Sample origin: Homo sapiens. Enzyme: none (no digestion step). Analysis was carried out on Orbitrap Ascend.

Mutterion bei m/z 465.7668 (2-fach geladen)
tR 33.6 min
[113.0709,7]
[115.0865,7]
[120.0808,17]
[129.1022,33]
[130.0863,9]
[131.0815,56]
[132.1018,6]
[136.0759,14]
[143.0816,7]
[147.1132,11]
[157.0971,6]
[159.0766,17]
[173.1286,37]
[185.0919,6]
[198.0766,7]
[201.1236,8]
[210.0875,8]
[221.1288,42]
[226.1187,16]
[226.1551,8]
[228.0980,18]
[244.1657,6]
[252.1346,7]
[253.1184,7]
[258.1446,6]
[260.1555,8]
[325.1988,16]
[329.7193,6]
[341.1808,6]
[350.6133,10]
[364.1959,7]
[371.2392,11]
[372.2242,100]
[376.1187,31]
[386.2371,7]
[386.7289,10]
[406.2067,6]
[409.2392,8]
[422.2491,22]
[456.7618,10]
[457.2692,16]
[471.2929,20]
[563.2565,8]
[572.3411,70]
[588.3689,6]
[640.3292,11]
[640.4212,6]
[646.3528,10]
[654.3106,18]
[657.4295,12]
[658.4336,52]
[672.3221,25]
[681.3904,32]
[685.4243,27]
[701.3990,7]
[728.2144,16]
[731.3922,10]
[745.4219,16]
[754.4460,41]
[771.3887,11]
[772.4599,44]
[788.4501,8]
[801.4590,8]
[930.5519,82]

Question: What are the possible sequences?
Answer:
1) GTSITVPQK | 0.99

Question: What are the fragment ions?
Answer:
- 129.1022: y1-H2O
- 130.0863: y1-NH3
- 131.0815: a2
- 147.1132: y1
- 159.0766: b2
- 228.0980: b3-H2O
- 258.1446: y2-NH3
- 341.1808: b4-H2O
- 372.2242: y3
- 386.7289: y7++
- 456.7618: prec-H2O++
- 471.2929: y4
- 572.3411: y5
- 685.4243: y6
- 754.4460: y7-H2O
- 772.4599: y7

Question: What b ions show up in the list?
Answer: b2.

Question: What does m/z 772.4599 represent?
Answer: The ion observed at m/z 772.4599 is y7. It represents the last 7 residues (SITVPQK), charge 1+.

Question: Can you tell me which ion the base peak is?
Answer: The peak at m/z 372.2242 comes from y3, that is, the last 3 residues (PQK), charge 1+.

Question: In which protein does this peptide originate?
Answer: Putative divalent cation/proton antiporter TMEM165 (TMEM165, Q9HC07), residues 219 to 227.